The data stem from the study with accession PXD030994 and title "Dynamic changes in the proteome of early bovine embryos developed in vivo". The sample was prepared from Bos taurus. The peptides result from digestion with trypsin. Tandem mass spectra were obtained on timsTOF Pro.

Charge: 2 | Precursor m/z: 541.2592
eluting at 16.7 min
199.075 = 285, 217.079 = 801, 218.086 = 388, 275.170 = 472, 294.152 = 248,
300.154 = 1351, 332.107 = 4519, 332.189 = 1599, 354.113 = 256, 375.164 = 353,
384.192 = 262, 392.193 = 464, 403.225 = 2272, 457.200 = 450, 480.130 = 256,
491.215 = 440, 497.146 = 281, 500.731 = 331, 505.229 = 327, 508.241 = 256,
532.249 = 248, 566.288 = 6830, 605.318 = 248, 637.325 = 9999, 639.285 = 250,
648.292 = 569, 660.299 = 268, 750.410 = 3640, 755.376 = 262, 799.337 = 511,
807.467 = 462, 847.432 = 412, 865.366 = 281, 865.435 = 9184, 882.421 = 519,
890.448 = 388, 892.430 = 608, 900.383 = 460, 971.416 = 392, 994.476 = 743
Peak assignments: 637.325 is y5 | 865.435 is y7 | 332.107 is b3 | 750.410 is y6 | 217.079 is b2 | 994.476 is y8 | 847.432 is y7-18 | 532.249 is precursor-18^2+
Candidate: SEDLTDFVR
Confidence in the match: very high
Modifications: none
Error: -4.5 ppm
Backbone bonds with an ion: 4 of 8
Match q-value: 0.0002
From protein: MGAT4 family member D (MGAT4D, F1N4R7)
Position in protein: 298-306
Organism: Bos taurus